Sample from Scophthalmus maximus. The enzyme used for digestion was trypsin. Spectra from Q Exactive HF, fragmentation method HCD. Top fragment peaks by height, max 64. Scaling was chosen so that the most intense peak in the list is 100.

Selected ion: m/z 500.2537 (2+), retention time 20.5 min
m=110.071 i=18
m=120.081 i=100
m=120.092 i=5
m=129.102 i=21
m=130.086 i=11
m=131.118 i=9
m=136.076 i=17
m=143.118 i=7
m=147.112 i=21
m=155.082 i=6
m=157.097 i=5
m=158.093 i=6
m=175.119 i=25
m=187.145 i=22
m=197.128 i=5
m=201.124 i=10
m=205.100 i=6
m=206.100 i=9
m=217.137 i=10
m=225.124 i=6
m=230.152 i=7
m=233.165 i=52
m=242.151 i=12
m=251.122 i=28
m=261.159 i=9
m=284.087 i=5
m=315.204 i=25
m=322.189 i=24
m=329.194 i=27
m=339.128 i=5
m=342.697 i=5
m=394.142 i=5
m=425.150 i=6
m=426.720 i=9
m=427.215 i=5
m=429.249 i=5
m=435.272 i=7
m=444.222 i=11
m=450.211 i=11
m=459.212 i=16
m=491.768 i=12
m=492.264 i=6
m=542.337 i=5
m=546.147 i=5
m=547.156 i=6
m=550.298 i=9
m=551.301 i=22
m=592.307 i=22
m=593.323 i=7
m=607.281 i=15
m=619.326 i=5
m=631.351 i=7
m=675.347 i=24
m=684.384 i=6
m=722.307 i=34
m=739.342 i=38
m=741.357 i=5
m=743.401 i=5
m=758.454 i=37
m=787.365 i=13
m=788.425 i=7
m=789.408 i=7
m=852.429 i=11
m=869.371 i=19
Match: FLM[Oxidation]YNPAK (secure)
Mods: oxidation on M3; Chemical formula: C47H70N10O12S; Theoretical neutral mass: 998.4895 Da; Bond coverage: 6 of 7; Precursor neutral mass: 998.493 Da
Ions assigned:
147.112: y1
315.204: y3
429.249: y4
592.307: y5
739.342: y6
852.429: y7
426.720: y7++
261.159: b2
129.102: y1-H2O
130.086: y1-NH3
201.124: y2-NH3
675.347: y6-CH4SO
722.307: y6-NH3
788.425: y7-CH4SO
233.165: a2
425.150: internal-M[Oxidation]YN
120.081: imm(F)
136.076: imm(Y)